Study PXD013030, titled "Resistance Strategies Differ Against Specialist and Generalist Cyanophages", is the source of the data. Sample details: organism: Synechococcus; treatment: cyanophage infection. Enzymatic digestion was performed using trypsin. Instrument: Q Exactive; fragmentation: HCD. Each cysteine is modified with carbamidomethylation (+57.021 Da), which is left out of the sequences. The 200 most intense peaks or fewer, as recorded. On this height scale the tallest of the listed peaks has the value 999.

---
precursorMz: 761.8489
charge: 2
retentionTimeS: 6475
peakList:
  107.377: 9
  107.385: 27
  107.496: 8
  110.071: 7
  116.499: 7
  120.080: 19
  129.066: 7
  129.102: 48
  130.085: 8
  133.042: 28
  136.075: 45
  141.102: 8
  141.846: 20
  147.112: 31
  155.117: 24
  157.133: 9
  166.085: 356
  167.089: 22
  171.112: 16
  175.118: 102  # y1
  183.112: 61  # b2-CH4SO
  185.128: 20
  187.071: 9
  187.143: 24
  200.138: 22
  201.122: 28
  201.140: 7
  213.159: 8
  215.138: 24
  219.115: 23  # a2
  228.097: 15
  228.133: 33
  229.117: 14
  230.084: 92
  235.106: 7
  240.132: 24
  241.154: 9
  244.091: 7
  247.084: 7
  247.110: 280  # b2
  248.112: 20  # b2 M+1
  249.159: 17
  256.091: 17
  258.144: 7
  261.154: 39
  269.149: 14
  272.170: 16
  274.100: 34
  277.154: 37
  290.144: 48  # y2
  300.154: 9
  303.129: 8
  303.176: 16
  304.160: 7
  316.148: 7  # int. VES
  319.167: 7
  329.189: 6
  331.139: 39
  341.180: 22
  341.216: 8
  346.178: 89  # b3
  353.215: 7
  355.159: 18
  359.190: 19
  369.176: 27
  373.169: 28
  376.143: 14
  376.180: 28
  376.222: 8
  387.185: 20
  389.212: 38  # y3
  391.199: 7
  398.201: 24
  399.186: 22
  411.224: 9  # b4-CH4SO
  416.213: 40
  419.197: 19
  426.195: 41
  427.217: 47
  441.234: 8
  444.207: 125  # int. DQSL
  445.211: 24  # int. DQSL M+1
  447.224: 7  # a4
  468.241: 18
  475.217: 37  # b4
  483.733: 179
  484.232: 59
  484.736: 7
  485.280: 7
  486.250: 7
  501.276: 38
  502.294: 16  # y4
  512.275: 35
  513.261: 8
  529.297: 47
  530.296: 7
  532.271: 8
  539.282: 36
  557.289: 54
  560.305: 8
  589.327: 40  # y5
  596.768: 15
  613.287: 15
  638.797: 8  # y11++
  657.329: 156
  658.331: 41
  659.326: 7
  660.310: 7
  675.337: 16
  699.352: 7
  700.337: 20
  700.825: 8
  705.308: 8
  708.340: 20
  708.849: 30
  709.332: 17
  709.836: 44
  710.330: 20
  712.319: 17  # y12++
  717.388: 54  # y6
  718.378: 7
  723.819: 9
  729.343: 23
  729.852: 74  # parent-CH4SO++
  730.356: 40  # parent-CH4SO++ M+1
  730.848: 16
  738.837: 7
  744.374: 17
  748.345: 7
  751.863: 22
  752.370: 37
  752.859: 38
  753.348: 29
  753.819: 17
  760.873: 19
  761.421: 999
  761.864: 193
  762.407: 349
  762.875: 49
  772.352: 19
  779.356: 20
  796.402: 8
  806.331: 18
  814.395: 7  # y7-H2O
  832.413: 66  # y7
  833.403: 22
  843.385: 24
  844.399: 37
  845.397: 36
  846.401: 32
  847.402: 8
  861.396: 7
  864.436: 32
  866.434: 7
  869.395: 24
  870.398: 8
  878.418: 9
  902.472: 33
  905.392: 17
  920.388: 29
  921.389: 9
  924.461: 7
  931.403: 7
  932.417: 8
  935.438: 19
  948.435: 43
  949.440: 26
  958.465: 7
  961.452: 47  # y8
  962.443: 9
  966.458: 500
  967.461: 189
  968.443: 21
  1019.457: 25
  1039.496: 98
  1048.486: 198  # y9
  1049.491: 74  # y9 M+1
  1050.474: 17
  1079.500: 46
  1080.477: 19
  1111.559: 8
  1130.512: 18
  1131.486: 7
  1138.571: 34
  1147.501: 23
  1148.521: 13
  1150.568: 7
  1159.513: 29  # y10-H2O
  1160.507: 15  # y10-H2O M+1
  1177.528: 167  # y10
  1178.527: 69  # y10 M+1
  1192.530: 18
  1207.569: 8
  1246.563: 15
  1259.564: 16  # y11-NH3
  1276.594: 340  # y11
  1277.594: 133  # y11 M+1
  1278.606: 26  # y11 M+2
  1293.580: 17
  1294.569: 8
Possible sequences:
1. VM[Oxidation]VESEDQSLVDR 0.90
Mods: oxidation on M2; Elemental formula: C61H103N17O26S; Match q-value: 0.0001; Residues the ladder does not order: none